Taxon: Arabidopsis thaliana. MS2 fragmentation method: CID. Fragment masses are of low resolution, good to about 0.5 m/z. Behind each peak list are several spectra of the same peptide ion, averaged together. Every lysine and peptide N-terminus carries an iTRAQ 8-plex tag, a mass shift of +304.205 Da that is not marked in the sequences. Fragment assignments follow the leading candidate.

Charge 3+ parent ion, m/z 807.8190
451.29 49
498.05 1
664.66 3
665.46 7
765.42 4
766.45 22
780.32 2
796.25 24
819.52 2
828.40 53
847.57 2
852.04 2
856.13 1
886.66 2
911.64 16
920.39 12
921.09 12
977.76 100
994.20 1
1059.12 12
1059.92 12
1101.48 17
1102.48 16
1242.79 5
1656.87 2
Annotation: 451.29 is y1 +K | 665.46 is y3 +TI | 766.45 is y4 +T | 1242.79 is b9 | 828.40 is b13^2 | 819.52 is b13-H2O^2 | 920.39 is b15-H2O^2
Ranked matches: {"ILLDIADALEANVTTIK": "very likely, 90%"}
PTMs: only the fixed ones
Elemental formula: C95[13C]14H189N25[15N]2O33
Calculated monoisotopic mass: 2420.4352 Da
Bonds covered: 4 of 16
Protein: Delta-1-pyrroline-5-carboxylate synthase A (P5CSA, P54887)
Organism: Arabidopsis thaliana
Residues whose order the peaks leave open: I1-L9, E10-V13, T15-I16